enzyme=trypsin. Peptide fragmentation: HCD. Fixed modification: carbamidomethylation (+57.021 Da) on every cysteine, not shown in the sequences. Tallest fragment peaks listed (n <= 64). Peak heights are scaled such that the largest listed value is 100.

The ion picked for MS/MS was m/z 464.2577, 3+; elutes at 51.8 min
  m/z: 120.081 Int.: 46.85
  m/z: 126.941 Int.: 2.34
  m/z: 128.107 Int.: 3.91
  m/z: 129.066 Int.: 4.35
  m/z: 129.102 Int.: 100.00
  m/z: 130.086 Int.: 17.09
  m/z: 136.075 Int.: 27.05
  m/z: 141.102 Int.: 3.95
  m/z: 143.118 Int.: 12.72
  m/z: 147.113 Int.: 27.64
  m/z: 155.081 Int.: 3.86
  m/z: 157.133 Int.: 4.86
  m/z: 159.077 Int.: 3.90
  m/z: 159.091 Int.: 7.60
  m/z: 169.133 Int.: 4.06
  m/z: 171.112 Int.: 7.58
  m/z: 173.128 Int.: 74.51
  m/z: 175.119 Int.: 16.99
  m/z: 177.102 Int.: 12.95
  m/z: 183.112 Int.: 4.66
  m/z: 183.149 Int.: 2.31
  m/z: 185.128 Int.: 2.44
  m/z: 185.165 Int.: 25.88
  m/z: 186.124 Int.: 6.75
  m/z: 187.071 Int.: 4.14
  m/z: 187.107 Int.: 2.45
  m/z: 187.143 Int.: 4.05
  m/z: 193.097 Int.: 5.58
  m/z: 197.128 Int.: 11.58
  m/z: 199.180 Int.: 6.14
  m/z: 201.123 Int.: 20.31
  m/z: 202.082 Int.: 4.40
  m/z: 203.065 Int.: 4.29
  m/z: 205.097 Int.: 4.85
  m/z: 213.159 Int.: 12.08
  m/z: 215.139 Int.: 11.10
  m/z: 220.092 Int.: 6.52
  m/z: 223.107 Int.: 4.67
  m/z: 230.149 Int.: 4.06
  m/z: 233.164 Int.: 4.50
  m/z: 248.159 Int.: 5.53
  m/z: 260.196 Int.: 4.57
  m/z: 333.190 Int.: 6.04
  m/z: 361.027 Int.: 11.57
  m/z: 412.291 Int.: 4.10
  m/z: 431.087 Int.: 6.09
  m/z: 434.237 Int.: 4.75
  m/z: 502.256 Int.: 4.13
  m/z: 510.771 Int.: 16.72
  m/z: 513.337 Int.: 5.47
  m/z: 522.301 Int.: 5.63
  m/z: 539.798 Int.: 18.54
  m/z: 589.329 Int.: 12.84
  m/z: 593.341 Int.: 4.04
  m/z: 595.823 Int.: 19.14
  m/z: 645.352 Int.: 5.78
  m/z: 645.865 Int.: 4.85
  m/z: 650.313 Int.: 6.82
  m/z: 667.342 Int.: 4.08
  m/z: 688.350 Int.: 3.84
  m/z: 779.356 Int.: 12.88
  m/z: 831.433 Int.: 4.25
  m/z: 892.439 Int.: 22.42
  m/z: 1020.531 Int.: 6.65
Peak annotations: 147.113 is y1 +K; 333.190 is y2 +W; 434.237 is y3 +T; 650.313 is y5 +SE; 779.356 is y6 +E; 892.439 is y7 +L; 1020.531 is y8 +K; 510.771 is y8 2+; 595.823 is y10 2+ +GI; 645.352 is y11 2+ +V; 201.123 is b2 +TV; 129.102 is y1-H2O; 130.086 is y1-NH3; 502.256 is y8-NH3 2+; 183.112 is b2-H2O; 173.128 is a2; 230.149 is a3; 412.291 is GIKL internal; 159.091 is immonium W
Candidate: TVGIKLESETWK
Match confidence: 99%
Elemental formula: C63H103N15O20; Calculated monoisotopic mass: 1389.7504 Da; Precursor error: +0.6 ppm; Matched intensity: 50%; Backbone bonds with an ion: 9 of 11; Neutral mass: 1389.751 Da